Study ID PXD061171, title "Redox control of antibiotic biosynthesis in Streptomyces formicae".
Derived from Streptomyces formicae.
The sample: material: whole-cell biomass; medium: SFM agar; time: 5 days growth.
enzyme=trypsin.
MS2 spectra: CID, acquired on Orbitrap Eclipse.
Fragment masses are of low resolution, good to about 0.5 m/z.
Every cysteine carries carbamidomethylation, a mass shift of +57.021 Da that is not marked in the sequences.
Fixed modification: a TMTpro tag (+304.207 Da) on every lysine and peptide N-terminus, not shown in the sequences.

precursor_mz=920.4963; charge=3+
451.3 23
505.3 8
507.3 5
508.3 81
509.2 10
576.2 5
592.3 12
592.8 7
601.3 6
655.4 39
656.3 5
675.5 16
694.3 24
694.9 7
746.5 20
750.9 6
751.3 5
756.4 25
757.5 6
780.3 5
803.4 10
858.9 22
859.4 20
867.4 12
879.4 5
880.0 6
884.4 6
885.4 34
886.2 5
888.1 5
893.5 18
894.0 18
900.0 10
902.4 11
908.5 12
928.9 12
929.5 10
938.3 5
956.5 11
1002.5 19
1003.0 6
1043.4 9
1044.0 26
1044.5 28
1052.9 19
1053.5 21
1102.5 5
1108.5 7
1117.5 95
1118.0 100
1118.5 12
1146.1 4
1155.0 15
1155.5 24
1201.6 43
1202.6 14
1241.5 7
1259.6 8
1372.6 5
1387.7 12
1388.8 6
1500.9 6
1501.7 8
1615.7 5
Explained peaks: y1+ (451.3), b2+ (505.3), y2+ (508.3), y2+ isotope (509.2), b3+ (576.2), b10-H2O++ (592.3), b10++ (601.3), y3+ (655.4), y3+ isotope (656.3), b4+ (675.5), b11++ (694.3), b5+ (746.5), b12++ (750.9), y4+ (756.4), y4+ isotope (757.5), b6+ (803.4), b14++ (858.9), y5+ (885.4), y5+ isotope (886.2), b15-H2O++ (893.5), b15++ (902.4), b16-H2O++ (928.9), y6+ (956.5), b17++ (1002.5), y17++ or y7+ (1043.4), b18-H2O++ (1044.0), b18++ (1053.5), b9+ (1102.5), b19-H2O++ (1117.5), b20-H2O++ (1146.1), b20++ (1155.5), b10+ (1201.6), b10+ isotope (1202.6), y9+ (1259.6), y10+ (1372.6), b11+ (1387.7), b11+ isotope (1388.8), b12+ (1500.9), b13+ (1615.7)
Peptide: TVAVAGPDSVWLDTSAETFGK (prob. 0.99)
Theoretical neutral mass: 2758.4675 Da | Precursor mass error: -0.1 ppm | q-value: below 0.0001 | Protein match: Trehalase (KY5_1677, A0A291Q5C8) | Position in protein: 143-163 | Precursor neutral mass: 2758.467 Da | Stretches of unproven order: T1-V2, P7-S9